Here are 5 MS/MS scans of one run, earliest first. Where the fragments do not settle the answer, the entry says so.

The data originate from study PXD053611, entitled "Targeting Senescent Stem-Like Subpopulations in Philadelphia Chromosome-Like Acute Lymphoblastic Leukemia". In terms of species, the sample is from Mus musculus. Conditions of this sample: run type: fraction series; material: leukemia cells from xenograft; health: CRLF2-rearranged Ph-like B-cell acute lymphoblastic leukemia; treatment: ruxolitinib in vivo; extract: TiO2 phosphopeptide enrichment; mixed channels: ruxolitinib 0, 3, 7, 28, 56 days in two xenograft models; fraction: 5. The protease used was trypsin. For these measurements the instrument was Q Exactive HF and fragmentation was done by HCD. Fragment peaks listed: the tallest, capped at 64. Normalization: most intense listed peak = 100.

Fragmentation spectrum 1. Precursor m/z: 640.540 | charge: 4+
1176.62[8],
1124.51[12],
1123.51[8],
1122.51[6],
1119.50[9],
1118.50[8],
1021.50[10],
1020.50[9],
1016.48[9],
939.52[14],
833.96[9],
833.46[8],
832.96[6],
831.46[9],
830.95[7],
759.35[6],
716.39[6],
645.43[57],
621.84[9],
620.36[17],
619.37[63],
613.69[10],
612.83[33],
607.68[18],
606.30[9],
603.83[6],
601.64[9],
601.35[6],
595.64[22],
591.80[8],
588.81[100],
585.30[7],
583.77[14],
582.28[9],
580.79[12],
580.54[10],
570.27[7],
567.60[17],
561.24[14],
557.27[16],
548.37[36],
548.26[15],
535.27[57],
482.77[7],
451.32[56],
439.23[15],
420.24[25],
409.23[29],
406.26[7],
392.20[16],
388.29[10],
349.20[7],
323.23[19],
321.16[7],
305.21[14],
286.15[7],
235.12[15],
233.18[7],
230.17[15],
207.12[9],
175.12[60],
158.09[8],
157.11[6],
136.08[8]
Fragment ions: 136.08 -> Imm-Y; 157.11 -> y(1)-H2O; 158.09 -> y(1)-NH3; 175.12 -> y(1); 305.21 -> whole tag; 392.20 -> y(3)-NH3; 409.23 -> y(3); 420.24 -> b(1); 535.27 -> b(2); 570.27 -> b(7)-H3PO4(2+); 612.83 -> y(11)-H3PO4(2+); 619.37 -> y(5); 939.52 -> y(9)-H3PO4
Ranked matches:
1. (tmtpro)-DDTS(ph)RYDERPGPS(ph)PLPHR [low, 60%]
2. (tmtpro)-DDT(ph)SRYDERPGPS(ph)PLPHR [very low, 20%]
3. (tmtpro)-DDTSRY(ph)DERPGPS(ph)PLPHR [very low, 5%]
From protein: U1 small nuclear ribonucleoprotein 70 kDa (Snrnp70, Q62376)

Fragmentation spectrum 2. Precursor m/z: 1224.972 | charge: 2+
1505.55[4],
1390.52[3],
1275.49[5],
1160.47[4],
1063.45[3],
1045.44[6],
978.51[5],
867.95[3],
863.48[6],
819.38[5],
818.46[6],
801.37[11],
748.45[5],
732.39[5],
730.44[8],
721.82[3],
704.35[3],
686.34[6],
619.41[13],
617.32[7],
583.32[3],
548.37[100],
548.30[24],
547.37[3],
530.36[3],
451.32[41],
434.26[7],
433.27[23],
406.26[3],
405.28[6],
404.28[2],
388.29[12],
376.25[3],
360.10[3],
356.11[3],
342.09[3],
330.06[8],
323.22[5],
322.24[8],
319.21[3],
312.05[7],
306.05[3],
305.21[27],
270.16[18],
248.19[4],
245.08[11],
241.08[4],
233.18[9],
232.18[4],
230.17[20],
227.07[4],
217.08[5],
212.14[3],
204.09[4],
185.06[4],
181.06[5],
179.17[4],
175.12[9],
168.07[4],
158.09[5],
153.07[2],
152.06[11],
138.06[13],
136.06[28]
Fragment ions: 305.21 -> whole tag; 342.09 -> int. DDE-H2O; 360.10 -> int. DDE; 405.28 -> a(1); 433.27 -> b(1); 451.32 -> y(1); 530.36 -> y(2)-H2O; 548.37 -> y(2); 619.41 -> y(3); 730.44 -> y(4)-H2O; 748.45 -> y(4); 863.48 -> y(5); 978.51 -> y(6)
Ranked matches:
1. (tmtpro)-QES(ph)S(ph)DDDDDDDEAPK(tmtpro) [fairly high, 90%]
Backbone bonds with an ion: 7 of 14
From protein: Chromodomain-helicase-DNA-binding protein 2 (Chd2, E9PZM4)
Residues whose order the peaks leave open: E2-D9

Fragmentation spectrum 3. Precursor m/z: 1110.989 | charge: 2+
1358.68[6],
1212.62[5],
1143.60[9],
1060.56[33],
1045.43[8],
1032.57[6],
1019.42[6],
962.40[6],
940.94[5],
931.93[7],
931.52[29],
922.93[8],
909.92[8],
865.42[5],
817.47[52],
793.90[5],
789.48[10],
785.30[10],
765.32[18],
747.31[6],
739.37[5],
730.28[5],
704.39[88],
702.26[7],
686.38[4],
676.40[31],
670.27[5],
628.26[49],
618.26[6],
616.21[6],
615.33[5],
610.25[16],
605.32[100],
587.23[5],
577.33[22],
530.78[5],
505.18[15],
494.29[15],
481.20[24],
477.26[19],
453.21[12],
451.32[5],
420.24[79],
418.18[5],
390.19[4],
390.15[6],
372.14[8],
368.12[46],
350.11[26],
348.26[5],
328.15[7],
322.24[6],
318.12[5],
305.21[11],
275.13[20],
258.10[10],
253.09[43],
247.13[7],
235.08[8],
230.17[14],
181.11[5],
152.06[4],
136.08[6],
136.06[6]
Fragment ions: 247.13 -> int. HH-CO; 253.09 -> int. HD; 275.13 -> int. HH; 305.21 -> whole tag; 368.12 -> int. HDD; 390.15 -> int. HHD; 420.24 -> b(1); 477.26 -> b(2); 481.20 -> int. HDDL; 505.18 -> int. HHDD; 577.33 -> a(3); 605.32 -> b(3); 610.25 -> y(5)-H2O; 628.26 -> y(5); 676.40 -> a(4); 686.38 -> b(4)-H2O; 704.39 -> b(4); 747.31 -> y(6)-H2O; 765.32 -> y(6); 789.48 -> a(5); 817.47 -> b(5); 931.52 -> b(6); 931.93 -> b(14)-H3PO4(2+); 962.40 -> y(8)-H3PO4; 1032.57 -> a(7); 1060.56 -> b(7); 1143.60 -> b(8)-H2O; 1358.68 -> b(10)-H3PO4
Ranked matches:
1. (tmtpro)-DGQVINETS(ph)QHHDDLE [medium, 80%]
2. (tmtpro)-DGQVINET(ph)SQHHDDLE [very low, 20%]
From protein: Vimentin (Vim, P20152)

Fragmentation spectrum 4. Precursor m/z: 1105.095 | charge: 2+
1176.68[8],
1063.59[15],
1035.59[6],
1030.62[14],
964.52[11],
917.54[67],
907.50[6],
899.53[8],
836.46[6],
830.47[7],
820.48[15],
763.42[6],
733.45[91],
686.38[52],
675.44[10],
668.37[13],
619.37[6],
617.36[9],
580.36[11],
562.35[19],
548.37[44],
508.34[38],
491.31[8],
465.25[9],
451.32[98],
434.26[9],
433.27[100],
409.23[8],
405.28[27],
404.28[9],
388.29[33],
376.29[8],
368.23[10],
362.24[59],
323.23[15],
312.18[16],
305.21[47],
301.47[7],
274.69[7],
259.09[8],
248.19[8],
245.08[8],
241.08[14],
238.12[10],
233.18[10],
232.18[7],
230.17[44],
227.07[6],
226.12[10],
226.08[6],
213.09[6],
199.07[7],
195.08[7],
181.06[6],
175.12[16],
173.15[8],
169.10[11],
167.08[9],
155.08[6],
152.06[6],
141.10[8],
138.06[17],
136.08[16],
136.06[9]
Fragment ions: 141.10 -> int. AP-CO; 169.10 -> int. AP; 226.12 -> int. PQ; 305.21 -> whole tag; 362.24 -> b(1); 405.28 -> a(2); 433.27 -> b(2); 451.32 -> y(1); 491.31 -> y(2)-NH3; 508.34 -> y(2); 617.36 -> b(4); 619.37 -> y(3)-NH3; 686.38 -> b(5)-H3PO4; 733.45 -> y(4); 820.48 -> y(5); 899.53 -> y(6)-H2O; 917.54 -> y(6); 1030.62 -> y(7)
Ranked matches:
1. (tmtpro)-GAPSS(ph)PAAGVLPSPQGK(tmtpro) [high, 98%]
Backbone bonds with an ion: 9 of 16
From protein: Nucleoporin NUP188 (Nup188, Q6ZQH8)
Residues whose order the peaks leave open: P3-S4, S5-V10, P14-Q15

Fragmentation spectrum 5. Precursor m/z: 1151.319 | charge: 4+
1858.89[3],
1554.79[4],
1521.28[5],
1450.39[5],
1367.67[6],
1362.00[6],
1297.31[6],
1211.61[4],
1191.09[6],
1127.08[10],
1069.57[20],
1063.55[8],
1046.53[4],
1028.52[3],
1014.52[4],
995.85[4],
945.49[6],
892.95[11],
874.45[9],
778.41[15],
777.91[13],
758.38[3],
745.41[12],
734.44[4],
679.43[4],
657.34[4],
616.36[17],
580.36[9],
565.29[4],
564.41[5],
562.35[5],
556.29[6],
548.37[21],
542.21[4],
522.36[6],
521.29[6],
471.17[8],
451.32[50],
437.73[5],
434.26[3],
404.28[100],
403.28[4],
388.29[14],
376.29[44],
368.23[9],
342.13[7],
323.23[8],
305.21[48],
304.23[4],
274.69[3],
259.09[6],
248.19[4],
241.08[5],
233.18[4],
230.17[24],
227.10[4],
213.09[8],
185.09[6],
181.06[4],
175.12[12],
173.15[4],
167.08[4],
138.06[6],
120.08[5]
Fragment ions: 120.08 -> Imm-F; 175.12 -> y(1); 185.09 -> int. PD-CO; 213.09 -> int. PD; 241.08 -> int. EE-H2O; 259.09 -> int. EE; 305.21 -> whole tag; 342.13 -> int. PDE; 376.29 -> a(1); 404.28 -> b(1); 471.17 -> int. PDEE; 542.21 -> int. PDEEA; 556.29 -> y(4); 616.36 -> b(3); 657.34 -> y(5); 745.41 -> b(4); 758.38 -> y(6); 777.91 -> y(14)(2+); 778.41 -> y(14)(2+) 13C; 874.45 -> b(5); 892.95 -> y(16)(2+); 945.49 -> b(6); 1028.52 -> b(7)-H2O; 1046.53 -> b(7); 1063.55 -> y(19)(2+); 1069.57 -> y(9); 1191.09 -> y(22)-H3PO4(2+); 1521.28 -> y(26)-H3PO4(2+); 1554.79 -> y(14)
Ranked matches:
1. (tmtpro)-VPDEEATTTSGAGGNK(tmtpro)GS(ph)EVLETEGSGQRPTLTTFFSR [medium, 65%]
2. (tmtpro)-VPDEEATT(ph)TSGAGGNK(tmtpro)GSEVLETEGSGQRPTLTTFFSR [very low, 10%]
3. (tmtpro)-VPDEEATTTS(ph)GAGGNK(tmtpro)GSEVLETEGSGQRPTLTTFFSR [very low, 5%]
4. (tmtpro)-VPDEEATTT(ph)SGAGGNK(tmtpro)GSEVLETEGSGQRPTLTTFFSR [very low, 5%]
From protein: Leukosialin (Spn, P15702)